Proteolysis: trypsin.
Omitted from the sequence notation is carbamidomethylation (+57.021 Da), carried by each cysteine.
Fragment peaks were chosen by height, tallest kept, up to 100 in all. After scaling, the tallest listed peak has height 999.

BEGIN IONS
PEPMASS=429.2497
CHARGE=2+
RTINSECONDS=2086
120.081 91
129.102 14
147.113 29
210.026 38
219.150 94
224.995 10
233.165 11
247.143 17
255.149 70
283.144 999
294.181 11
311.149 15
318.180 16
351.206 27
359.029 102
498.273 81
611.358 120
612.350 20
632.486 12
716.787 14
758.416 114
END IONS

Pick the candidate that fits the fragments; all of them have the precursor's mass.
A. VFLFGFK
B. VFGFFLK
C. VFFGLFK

Which one? A, VFLFGFK. Matches among the b and y ions: 7 for A, 4 for B and 5 for C.

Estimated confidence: secure
Peaks accounted for: 120.08 (imm(F)) | 129.10 (y1-H2O) | 147.11 (y1) | 219.15 (a2) | 247.14 (b2) | 294.18 (y2) | 318.18 (int LFG) | 351.21 (y3) | 498.27 (y4) | 611.36 (y5) | 758.42 (y6)